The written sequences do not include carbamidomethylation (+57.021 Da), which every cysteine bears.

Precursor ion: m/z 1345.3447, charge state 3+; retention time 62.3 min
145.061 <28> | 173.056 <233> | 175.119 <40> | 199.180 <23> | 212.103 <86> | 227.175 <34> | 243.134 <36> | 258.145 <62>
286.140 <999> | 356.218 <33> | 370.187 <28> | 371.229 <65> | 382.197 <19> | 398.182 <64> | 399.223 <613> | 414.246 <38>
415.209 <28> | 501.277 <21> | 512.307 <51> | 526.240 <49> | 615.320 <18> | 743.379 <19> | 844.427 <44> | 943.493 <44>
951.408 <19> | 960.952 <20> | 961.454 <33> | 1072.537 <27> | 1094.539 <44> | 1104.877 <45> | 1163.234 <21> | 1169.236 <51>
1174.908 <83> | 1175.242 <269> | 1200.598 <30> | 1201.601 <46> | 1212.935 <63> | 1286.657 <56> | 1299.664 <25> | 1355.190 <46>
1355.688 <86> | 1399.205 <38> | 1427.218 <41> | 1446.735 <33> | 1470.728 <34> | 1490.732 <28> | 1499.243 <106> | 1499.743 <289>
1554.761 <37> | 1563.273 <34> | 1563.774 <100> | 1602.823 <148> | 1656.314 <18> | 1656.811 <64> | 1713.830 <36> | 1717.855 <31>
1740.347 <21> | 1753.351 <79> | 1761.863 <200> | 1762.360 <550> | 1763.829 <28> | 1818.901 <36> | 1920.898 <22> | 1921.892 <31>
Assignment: (+43.01)-ELLLPNWQGSGSHGLTIAQRDDGVFVQEVTQNSPAAR
Probability correct: 99%
Calculated mass: 4033.0042 Da
Intensity explained: 83%
Cleavages seen: 26 of 36
Protein: Neuroblast differentiation-associated protein AHNAK (AHNAK, Q09666)
Residues: 9-45
Order not shown by the fragments: P5-N6, G11-S12, G14-L15, T16-I17, A18-D21, G23-V24, P34-A36
Marked peaks:
145.061,a1
173.056,b1
175.119,y1
199.180,internal-LL-CO
212.103,internal-PN
227.175,internal-LL
258.145,a2
286.140,b2
371.229,a3
398.182,internal-PNW
399.223,b3
414.246,y4
501.277,y5
512.307,b4
526.240,internal-PNWQ
615.320,y6
743.379,y7
844.427,y8
943.493,y9
1072.537,y10
1094.539,y20²⁺
1200.598,y11
1201.601,y22²⁺
1286.657,y24²⁺
1299.664,y12
1355.190,y25²⁺
1355.688,y25²⁺+i
1427.218,y27²⁺
1446.735,y13
1470.728,y28²⁺
1490.732,y29-NH3²⁺
1499.243,y29²⁺
1499.743,y29²⁺+i
1554.761,y30-NH3²⁺
1563.273,y30²⁺
1563.774,y30²⁺+i
1602.823,y15
1656.314,y31²⁺
1656.811,y31²⁺+i
1717.855,y16
1753.351,y33-NH3²⁺
1761.863,y33²⁺
1762.360,y33²⁺+i

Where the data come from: The sample originates from Homo sapiens. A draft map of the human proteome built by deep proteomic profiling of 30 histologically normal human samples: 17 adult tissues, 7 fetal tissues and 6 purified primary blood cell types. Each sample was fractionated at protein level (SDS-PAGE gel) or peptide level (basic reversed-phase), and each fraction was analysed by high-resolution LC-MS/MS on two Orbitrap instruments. Sample details: clinical group: histologically normal; time: fetal; material: testis; extract: basic reversed-phase peptide fractionation; method: basic reversed-phase fractionation, LTQ Orbitrap Elite; fraction: 23. The protein sample was treated with trypsin for digestion. Fragmented using HCD.